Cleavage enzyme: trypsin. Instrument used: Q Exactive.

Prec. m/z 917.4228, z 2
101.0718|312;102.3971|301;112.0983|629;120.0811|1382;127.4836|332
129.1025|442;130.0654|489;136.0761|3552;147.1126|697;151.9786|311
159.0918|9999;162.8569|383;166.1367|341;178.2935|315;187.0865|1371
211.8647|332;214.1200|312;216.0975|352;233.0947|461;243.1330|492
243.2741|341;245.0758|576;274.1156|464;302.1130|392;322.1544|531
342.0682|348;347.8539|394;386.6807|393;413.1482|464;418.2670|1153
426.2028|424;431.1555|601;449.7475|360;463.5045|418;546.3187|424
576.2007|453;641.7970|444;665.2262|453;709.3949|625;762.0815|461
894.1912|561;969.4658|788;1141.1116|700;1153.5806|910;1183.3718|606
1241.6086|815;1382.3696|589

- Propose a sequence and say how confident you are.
  EDWYSAIEMYQSALK
Match probability: 0.99

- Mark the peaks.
  - y(1)+, 147.11
- y(4)+, 418.27
- y(5)+, 546.32
- y(6)+, 709.39
- y(8)+, 969.47
- y(10)+, 1153.58
- b(2)+, 245.08
- b(3)+, 431.16
- y(1)-H2O+, 129.10
- b(3)-H2O+, 413.15
- b(4)-H2O+, 576.20
- internal QS, 216.10
- internal IE, 243.13
- internal DW-CO, 274.12
- internal DW, 302.11
- imm(Q), 101.07
- imm(Y), 136.08
- imm(W), 159.09